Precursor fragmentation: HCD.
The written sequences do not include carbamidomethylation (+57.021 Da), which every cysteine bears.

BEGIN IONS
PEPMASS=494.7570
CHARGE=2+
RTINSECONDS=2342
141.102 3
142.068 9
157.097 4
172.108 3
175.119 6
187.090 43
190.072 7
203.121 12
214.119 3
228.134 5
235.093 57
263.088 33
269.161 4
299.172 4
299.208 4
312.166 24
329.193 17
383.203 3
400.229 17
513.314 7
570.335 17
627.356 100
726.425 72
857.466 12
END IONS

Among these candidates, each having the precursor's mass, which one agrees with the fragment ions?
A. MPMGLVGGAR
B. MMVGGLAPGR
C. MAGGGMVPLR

The answer is B, MMVGGLAPGR. A count of matched b and y ions gives 2 for A, 9 for B and 2 for C.

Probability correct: 0.99
Marked peaks: 157.097 is internal-VG, 175.119 is y1, 214.119 is internal-VGG, 228.134 is internal-GGL, 235.093 is a2, 263.088 is b2, 299.172 is internal-GGLA, 312.166 is y3-NH3, 329.193 is y3, 383.203 is y4-NH3, 400.229 is y4, 513.314 is y5, 570.335 is y6, 627.356 is y7, 726.425 is y8, 857.466 is y9